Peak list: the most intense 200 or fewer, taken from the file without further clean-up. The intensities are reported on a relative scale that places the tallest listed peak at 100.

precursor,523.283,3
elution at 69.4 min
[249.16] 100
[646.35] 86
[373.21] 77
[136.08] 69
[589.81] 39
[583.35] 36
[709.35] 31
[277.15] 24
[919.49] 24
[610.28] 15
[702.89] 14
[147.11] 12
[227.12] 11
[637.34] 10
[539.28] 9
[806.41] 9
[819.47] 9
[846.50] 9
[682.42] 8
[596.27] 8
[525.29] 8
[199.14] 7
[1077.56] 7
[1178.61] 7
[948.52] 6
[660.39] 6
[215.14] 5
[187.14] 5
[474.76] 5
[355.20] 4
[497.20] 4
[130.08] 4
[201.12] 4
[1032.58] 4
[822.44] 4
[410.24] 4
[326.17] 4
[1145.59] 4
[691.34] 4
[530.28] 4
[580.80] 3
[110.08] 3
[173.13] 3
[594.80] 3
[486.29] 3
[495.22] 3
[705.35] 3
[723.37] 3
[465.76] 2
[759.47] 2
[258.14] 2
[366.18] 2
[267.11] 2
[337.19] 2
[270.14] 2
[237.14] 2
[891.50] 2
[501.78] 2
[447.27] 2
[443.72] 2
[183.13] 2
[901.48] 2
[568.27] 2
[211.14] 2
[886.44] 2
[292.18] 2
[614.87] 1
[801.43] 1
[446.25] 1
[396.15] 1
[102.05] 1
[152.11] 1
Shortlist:
1. YILTEEHVPIPEK | 99%
Modifications: none
Elemental formula: C73H114N16O22
Calculated mass: 1566.8294 Da
Bonds covered: 10 of 12
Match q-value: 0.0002
Residues the ladder does not order: P11-K13
Fragment annotation: 102.05 E immonium, 130.08 y1-17, 136.08 Y immonium, 211.14 int. PI, 215.14 int. LT, 237.14 int. HV, 249.16 a2, 258.14 y2-18, 267.11 int. EH, 277.15 b2, 292.18 y5(2+), 355.20 y3-18, 366.18 int. EHV, 373.21 y3, 396.15 int. EEH, 410.24 y7(2+), 443.72 b7(2+), 447.27 int. HVPI, 465.76 y8-18(2+), 474.76 y8(2+), 486.29 y4, 495.22 int. EEHV, 530.28 y9-18(2+), 539.28 y9(2+), 580.80 y10-18(2+), 583.35 y5, 589.81 y10(2+), 637.34 y11-18(2+), 646.35 y11(2+), 702.89 y12(2+), 819.47 y7, 886.44 b7, 948.52 y8, 1077.56 y9, 1178.61 y10

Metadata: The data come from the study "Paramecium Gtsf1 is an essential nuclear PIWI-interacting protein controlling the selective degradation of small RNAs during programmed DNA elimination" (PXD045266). organism=Paramecium triaurelia. Sample details: strain: 51; material: whole cells; time: about 1.5 h before onset of autogamy; extract: anti-FLAG immunoprecipitation. The protease used was trypsin. Instrument for these spectra: LTQ Orbitrap Elite.